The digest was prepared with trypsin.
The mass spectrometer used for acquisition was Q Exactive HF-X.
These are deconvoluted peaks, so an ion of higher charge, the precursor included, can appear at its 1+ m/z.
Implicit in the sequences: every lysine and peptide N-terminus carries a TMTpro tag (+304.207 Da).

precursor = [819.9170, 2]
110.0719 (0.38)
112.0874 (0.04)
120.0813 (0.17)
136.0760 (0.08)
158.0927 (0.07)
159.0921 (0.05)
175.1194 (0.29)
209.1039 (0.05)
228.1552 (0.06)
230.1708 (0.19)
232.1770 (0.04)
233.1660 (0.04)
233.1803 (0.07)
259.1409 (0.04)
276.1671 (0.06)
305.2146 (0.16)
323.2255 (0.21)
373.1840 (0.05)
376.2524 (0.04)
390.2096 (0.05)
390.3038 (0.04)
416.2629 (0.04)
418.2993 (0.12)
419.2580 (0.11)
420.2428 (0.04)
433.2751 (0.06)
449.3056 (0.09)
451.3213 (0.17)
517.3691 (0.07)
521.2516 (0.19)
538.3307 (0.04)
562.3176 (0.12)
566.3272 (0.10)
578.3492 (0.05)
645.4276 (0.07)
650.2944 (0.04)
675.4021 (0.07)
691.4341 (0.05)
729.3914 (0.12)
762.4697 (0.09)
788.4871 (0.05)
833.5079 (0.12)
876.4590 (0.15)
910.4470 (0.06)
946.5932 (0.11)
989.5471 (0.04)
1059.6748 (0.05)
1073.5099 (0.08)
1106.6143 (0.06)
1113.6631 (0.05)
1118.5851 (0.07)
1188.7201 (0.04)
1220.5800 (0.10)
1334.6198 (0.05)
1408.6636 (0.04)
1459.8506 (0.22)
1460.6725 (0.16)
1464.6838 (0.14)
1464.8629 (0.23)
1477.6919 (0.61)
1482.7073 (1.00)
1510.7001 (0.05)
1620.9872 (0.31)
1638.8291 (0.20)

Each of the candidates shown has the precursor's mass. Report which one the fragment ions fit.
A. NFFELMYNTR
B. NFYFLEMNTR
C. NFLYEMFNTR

Option: B; peptide: NFYFLEMNTR.

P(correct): 0.99
Interpreted peaks: 175.1194 y1, 1638.8291 precursor, 521.2516 y4, 120.0813 imm(F), 305.2146 cleaved tag, 876.4590 b4, 729.3914 b3, 419.2580 b1, 1220.5800 y9, 566.3272 b2, 136.0760 imm(Y), 1073.5099 y8, 1118.5851 b6, 158.0927 y1-NH3, 276.1671 y2, 910.4470 y7, 373.1840 y3-NH3, 390.2096 y3, 989.5471 b5, 259.1409 y2-NH3, 112.0874 imm(R-NH3), 650.2944 y5, 538.3307 a2